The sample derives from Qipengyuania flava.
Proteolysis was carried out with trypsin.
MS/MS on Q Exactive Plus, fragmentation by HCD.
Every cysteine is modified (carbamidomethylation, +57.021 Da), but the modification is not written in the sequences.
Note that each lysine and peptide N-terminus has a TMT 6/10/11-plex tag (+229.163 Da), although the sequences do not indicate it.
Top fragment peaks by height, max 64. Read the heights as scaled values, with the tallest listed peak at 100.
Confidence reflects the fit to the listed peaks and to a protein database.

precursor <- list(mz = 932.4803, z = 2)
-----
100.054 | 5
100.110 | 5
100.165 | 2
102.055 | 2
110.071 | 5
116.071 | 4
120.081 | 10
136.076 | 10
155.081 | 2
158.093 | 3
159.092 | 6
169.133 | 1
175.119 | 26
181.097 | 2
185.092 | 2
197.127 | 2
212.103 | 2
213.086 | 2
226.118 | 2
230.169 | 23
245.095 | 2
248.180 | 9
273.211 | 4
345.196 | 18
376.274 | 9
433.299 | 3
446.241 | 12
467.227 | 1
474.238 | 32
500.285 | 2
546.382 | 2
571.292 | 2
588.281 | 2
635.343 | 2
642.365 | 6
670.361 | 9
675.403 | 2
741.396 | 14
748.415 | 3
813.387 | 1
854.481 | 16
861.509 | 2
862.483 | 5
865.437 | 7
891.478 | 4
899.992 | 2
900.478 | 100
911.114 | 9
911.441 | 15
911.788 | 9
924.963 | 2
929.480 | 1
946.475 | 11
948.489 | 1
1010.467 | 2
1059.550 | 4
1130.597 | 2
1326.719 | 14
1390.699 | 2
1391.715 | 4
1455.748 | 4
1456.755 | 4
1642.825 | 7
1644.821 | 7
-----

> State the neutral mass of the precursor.
Multiplying (m/z − 1.00728) by 2 gives a neutral mass of 1862.946 Da.

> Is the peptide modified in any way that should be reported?
Yes, list oxidation on M8.

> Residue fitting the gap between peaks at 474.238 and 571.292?
The spacing comes out at 97.054. That corresponds to proline (P), residue mass 97.053.

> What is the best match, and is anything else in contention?
1. DEPVALPM[Oxidation]LWYER 0.99

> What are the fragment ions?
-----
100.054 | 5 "?"
100.110 | 5 "?"
100.165 | 2 "?"
102.055 | 2 "imm E"
110.071 | 5 "?"
116.071 | 4 "?"
120.081 | 10 "?"
136.076 | 10 "imm Y"
155.081 | 2 "?"
158.093 | 3 "y1-NH3"
159.092 | 6 "imm W"
169.133 | 1 "?"
175.119 | 26 "y1"
181.097 | 2 "?"
185.092 | 2 "?"
197.127 | 2 "?"
212.103 | 2 "?"
213.086 | 2 "?"
226.118 | 2 "?"
230.169 | 23 "intact tag"
245.095 | 2 "?"
248.180 | 9 "?"
273.211 | 4 "?"
345.196 | 18 "b1"
376.274 | 9 "?"
433.299 | 3 "?"
446.241 | 12 "a2"
467.227 | 1 "y3"
474.238 | 32 "b2"
500.285 | 2 "?"
546.382 | 2 "?"
571.292 | 2 "b3"
588.281 | 2 "?"
635.343 | 2 "?"
642.365 | 6 "a4"
670.361 | 9 "b4"
675.403 | 2 "?"
741.396 | 14 "b5"
748.415 | 3 "?"
813.387 | 1 "?"
854.481 | 16 "b6"
861.509 | 2 "?"
862.483 | 5 "?"
865.437 | 7 "?"
891.478 | 4 "?"
899.992 | 2 "?"
900.478 | 100 "parent-CH4SO 2+"
911.114 | 9 "?"
911.441 | 15 "?"
911.788 | 9 "?"
924.963 | 2 "?"
929.480 | 1 "?"
946.475 | 11 "y7-CH4SO"
948.489 | 1 "?"
1010.467 | 2 "y7"
1059.550 | 4 "?"
1130.597 | 2 "y9-CH4SO"
1326.719 | 14 "y11-CH4SO"
1390.699 | 2 "?"
1391.715 | 4 "?"
1455.748 | 4 "?"
1456.755 | 4 "?"
1642.825 | 7 "?"
1644.821 | 7 "?"
-----

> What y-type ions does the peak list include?
y1, y3 and y7.